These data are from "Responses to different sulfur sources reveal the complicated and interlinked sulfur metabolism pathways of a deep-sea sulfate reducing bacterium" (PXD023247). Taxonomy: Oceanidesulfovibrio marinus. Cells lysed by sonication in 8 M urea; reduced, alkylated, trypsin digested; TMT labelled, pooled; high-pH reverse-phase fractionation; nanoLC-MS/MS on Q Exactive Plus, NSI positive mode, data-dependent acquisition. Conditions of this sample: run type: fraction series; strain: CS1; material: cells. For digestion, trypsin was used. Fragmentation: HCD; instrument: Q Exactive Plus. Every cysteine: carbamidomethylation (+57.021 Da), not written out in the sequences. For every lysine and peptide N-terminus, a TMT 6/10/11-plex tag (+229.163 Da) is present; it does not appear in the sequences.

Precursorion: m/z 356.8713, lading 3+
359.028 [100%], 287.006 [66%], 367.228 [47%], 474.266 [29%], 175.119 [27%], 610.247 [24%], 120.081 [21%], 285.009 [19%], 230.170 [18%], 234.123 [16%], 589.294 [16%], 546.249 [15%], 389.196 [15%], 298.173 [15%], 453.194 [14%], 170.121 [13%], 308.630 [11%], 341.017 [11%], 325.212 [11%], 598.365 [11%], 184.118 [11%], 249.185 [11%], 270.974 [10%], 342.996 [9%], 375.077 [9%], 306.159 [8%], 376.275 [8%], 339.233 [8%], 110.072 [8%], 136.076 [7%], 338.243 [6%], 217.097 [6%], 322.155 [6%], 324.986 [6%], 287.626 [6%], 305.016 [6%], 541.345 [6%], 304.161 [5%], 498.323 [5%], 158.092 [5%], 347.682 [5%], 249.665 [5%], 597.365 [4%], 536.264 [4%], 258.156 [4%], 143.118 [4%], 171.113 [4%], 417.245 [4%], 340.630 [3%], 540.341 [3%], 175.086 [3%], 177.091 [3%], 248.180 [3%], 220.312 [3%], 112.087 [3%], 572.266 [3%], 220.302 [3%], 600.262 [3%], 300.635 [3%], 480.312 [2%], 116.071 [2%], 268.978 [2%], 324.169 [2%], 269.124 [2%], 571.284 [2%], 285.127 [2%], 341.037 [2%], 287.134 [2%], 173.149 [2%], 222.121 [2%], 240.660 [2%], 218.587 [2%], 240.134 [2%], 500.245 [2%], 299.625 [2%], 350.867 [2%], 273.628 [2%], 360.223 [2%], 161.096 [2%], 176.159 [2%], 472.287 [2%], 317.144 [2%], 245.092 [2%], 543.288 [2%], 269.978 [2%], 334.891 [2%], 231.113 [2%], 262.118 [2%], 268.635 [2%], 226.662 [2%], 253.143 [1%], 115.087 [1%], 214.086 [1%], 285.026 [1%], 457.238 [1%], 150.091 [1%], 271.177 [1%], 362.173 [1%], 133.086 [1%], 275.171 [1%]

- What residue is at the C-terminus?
  Arginine [R].

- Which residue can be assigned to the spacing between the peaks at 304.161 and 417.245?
  The gap is 113.084, which matches leucine or isoleucine (L/I), residue mass 113.084.

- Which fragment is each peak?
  {"110.072": "immonium H", "112.087": "immonium R-NH3", "158.092": "y1-NH3", "175.119": "y1", "184.118": "b1(2+)", "230.170": "tag ion", "240.660": "b2(2+)", "287.134": "y2-NH3", "298.173": "b3(2+)", "304.161": "y2", "339.233": "a1", "350.867": "precursor-H2O(3+)", "367.228": "b1", "417.245": "y3", "457.238": "y4-NH3", "474.266": "y4", "480.312": "b2", "571.284": "y5-H2O", "572.266": "y5-NH3", "589.294": "y5"}

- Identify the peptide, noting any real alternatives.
  HLN(deam)GIER, 99%

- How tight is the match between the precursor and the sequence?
  Taking 356.8715 as the calculated m/z, the error equals -0.5 ppm.

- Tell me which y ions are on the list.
  y1, y2, y3, y4 and y5.

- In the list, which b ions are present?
  b1, b2 and b3.

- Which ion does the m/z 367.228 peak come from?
  m/z 367.228 corresponds to b1, i.e. the first residue (H), charge 1+.